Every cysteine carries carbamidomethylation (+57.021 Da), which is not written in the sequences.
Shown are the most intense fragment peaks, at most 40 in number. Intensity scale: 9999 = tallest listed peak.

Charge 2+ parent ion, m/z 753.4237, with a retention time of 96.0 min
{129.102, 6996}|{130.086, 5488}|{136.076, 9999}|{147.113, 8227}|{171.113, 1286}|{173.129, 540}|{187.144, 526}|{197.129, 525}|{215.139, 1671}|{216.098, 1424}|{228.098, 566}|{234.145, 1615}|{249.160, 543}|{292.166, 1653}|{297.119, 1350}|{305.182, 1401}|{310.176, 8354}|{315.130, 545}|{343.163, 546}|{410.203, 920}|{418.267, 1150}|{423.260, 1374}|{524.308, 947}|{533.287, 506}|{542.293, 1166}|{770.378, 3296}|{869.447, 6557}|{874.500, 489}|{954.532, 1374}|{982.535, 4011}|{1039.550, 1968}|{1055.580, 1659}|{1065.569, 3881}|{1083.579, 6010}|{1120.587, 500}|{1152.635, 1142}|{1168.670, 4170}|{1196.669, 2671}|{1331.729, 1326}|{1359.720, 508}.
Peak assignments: 147.11 (y1 +K), 310.18 (y2 +Y), 423.26 (y3 +L), 524.31 (y4 +T), 228.10 (b2 +[Acetyl]-AN), 315.13 (b3 +S), 770.38 (b7), 869.45 (b8 +V), 982.54 (b9 +L), 1083.58 (b10 +T), 542.29 (b10++), 1196.67 (b11 +L), 1359.72 (b12 +Y), 129.10 (y1-H2O), 130.09 (y1-NH3), 292.17 (y2-H2O), 297.12 (b3-H2O), 410.20 (b4-H2O), 1065.57 (b10-H2O), 533.29 (b10-H2O++), 954.53 (a9), 1055.58 (a10), 1168.67 (a11), 1331.73 (a12), 187.14 (int(LT-CO)), 197.13 (int(LT-H2O)), 215.14 (int(LT)), 136.08 (imm Y)
Sequence: [Acetyl]-ANSLRGEVLTLYK
Confidence in the match: 99%
PTMs: acetylation on the N-terminus | Elemental formula: C67H112N18O21 | Monoisotopic mass: 1504.8249 Da | Share of listed intensity explained: 87% | Bond coverage: 8 of 12 | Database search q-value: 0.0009 | From protein: Electron transfer flavoprotein regulatory factor 1 (Etfrf1, Q91V16) | Protein positions: 2-14 | Organism: Mus musculus | Neutral mass: 1504.833 Da | Stretches of unproven order: A1-N2, L4-E7

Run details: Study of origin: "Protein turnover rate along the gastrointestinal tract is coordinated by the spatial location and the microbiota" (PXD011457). Species: Mus musculus. Recorded for this sample: fraction: SAX fraction pH 11. The protease here was trypsin. Fragment ions were generated by HCD.